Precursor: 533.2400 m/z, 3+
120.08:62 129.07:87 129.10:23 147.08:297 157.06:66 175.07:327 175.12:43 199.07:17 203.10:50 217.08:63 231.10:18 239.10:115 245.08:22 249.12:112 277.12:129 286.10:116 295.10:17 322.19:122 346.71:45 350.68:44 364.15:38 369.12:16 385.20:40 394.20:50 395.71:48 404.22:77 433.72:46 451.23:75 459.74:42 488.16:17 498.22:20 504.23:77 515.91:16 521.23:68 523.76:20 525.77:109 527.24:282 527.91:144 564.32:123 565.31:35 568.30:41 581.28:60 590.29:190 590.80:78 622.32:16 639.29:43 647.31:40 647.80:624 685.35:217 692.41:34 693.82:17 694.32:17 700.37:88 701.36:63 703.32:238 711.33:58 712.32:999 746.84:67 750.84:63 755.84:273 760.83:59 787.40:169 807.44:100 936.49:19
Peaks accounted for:
| m/z | ion |
|---|---|
| 175.12 | y_1 |
| 322.19 | y_2 |
| 451.23 | y_3 |
| 564.32 | y_4 |
| 692.41 | y_5 |
| 346.71 | y_5^2 |
| 807.44 | y_6 |
| 404.22 | y_6^2 |
| 936.49 | y_7 |
| 525.77 | y_8^2 |
| 590.29 | y_9^2 |
| 647.80 | y_10^2 |
| 712.32 | y_11^2 |
| 755.84 | y_12^2 |
| 504.23 | y_12^3 |
| 175.07 | b_2 |
| 395.71 | y_6-17^2 |
| 459.74 | y_7-18^2 |
| 581.28 | y_9-18^2 |
| 639.29 | y_10-17^2 |
| 703.32 | y_11-18^2 |
| 746.84 | y_12-18^2 |
| 157.06 | b_2-18 |
| 286.10 | b_3-18 |
| 147.08 | a_2 |
| 527.24 | precursor-18^3 |
| 199.07 | SE-18 internal |
| 217.08 | SE internal |
| 245.08 | ED internal |
| 249.12 | EF-28 internal |
| 277.12 | EF internal |
| 488.16 | EDEN internal |
| 120.08 | immonium F |
Possible identities:
1. SSEDENEN(deam)KIEFR (0.99)
Monoisotopic mass: 1596.6904 Da | Precursor error: +4.9 ppm | Explained intensity: 74% | Bonds covered: 12 of 12 | From protein: BTB/POZ domain-containing protein KCTD3 (KCTD3, Q9Y597) | Species: Homo sapiens | Neutral mass: 1596.698 Da | Order not shown by the fragments: none

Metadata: The sample analysed here came from Homo sapiens. Proteins were cut into peptides with trypsin. Fragmentation by HCD.